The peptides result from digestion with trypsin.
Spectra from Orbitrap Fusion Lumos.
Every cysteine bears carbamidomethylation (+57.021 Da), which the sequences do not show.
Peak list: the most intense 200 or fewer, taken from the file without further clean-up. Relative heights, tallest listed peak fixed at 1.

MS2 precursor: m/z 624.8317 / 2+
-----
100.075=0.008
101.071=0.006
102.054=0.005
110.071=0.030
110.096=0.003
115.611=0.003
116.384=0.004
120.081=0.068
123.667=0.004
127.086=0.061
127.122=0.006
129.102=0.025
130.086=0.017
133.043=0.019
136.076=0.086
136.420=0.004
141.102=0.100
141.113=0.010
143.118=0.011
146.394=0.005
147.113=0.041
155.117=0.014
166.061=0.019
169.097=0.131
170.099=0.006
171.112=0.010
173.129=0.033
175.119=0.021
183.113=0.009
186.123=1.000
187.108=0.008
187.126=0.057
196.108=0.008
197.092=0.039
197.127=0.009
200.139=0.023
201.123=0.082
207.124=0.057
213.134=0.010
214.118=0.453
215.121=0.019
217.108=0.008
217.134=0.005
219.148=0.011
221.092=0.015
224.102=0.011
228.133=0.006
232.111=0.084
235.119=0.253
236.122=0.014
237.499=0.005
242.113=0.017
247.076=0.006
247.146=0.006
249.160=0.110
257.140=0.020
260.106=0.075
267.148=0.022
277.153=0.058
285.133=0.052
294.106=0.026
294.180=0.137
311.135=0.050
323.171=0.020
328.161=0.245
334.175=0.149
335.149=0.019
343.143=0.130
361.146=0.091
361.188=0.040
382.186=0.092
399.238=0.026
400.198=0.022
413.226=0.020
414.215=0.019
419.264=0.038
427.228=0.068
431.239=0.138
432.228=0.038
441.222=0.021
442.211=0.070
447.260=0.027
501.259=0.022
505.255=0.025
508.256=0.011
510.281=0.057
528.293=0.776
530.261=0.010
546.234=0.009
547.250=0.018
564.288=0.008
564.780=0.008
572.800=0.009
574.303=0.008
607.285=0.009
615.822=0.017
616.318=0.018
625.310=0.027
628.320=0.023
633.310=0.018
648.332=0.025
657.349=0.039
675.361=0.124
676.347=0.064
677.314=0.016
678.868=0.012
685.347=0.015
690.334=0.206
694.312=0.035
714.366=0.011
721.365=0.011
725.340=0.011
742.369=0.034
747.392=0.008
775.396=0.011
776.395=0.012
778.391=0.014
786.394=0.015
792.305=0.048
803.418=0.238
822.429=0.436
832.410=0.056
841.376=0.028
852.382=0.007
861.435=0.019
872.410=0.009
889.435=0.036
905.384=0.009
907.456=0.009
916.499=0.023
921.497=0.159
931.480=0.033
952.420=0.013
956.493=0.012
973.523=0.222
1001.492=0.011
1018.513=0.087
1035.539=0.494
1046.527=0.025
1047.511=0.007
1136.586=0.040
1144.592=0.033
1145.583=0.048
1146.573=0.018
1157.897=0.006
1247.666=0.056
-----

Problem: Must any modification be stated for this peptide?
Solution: No.

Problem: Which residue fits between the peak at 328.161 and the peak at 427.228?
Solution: Peak-to-peak difference 99.067; matches valine (V), residue mass 99.068.

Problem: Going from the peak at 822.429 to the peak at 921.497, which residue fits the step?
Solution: The distance between the peaks is 99.068, which fits the residue mass of valine (V), 99.068.

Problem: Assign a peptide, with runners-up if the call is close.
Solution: NVNVFFPHFK (99%)

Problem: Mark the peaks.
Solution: [(147.113, "y1"), (294.180, "y2"), (431.239, "y3"), (528.293, "y4"), (675.361, "y5"), (822.429, "y6"), (921.497, "y7"), (1035.539, "y8"), (214.118, "b2"), (328.161, "b3"), (427.228, "b4"), (574.303, "b5"), (721.365, "b6"), (129.102, "y1-H2O"), (130.086, "y1-NH3"), (277.153, "y2-NH3"), (413.226, "y3-H2O"), (414.215, "y3-NH3"), (510.281, "y4-H2O"), (1018.513, "y8-NH3"), (196.108, "b2-H2O"), (197.092, "b2-NH3"), (311.135, "b3-NH3"), (186.123, "a2"), (399.238, "a4"), (615.822, "precursor-H2O++"), (616.318, "precursor-NH3++"), (207.124, "internal-PH-CO"), (219.148, "internal-VF-CO"), (235.119, "internal-PH"), (247.146, "internal-VF"), (257.140, "internal-HF-CO"), (285.133, "internal-HF"), (361.188, "internal-NVF"), (382.186, "internal-FPH"), (508.256, "internal-NVFF"), (110.071, "immonium H"), (120.081, "immonium F"), (187.126, "a2 M+1"), (215.121, "b2 M+1"), (236.122, "internal-PH M+1")]

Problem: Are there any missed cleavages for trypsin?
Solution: There are none.